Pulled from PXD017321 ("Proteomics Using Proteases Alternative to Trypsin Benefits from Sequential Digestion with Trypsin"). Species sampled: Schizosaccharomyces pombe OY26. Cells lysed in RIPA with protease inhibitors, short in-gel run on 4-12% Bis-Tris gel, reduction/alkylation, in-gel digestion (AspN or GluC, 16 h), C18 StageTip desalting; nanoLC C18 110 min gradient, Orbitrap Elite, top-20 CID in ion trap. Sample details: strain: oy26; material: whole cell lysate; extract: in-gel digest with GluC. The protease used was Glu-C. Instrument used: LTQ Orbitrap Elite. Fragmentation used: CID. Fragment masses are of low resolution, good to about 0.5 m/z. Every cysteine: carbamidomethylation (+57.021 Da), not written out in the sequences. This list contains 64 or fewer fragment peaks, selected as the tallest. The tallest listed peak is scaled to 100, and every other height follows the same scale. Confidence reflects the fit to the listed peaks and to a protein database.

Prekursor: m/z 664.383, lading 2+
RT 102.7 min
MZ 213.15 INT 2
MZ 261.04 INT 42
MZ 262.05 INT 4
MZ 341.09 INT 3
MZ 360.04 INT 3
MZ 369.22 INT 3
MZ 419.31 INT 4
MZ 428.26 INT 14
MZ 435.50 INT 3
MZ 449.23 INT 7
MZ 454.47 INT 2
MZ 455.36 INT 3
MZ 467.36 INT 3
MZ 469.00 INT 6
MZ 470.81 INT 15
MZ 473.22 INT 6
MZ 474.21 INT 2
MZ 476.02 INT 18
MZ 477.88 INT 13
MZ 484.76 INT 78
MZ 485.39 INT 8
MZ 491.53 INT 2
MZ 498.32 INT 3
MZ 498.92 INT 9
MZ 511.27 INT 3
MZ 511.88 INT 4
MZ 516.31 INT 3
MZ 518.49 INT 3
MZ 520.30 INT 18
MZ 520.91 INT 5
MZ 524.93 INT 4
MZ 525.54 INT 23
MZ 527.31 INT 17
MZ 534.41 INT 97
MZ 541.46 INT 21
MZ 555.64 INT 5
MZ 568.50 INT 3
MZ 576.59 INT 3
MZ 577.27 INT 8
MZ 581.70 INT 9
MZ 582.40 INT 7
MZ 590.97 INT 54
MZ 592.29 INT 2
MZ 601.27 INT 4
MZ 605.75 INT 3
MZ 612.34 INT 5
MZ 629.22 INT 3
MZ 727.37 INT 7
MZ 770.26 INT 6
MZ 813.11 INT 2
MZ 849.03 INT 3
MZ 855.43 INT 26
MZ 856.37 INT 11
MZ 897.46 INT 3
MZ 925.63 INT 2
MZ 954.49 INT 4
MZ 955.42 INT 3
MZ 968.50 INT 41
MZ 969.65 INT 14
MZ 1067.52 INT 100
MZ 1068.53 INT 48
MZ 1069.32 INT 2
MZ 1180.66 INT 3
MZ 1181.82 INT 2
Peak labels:
* 261.04 = y2
* 360.04 = y3
* 473.22 = y4
* 601.27 = y5
* 527.31 = b5
* 727.37 = b7
* 855.43 = b8
* 428.26 = b8++
* 968.50 = b9
* 484.76 = b9++
* 1067.52 = b10
* 534.41 = b10++
* 1180.66 = b11
* 590.97 = b11++
* 612.34 = a6
* 474.21 = y4 M+1
* 856.37 = b8 M+1
* 969.65 = b9 M+1
* 1068.53 = b10 M+1
* 1181.82 = b11 M+1
Proposed peptide: AALDRISQLVLE, secure, 99%
PTMs: none; Calculated monoisotopic mass: 1326.7507 Da; Matched intensity: 69%; Bond coverage: 6 of 11; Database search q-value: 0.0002; Protein match: Alcohol dehydrogenase 4 (adh4, Q09669); Protein positions: 361-372; Taxon: Schizosaccharomyces pombe; Order not shown by the fragments: A1-R5, I6-S7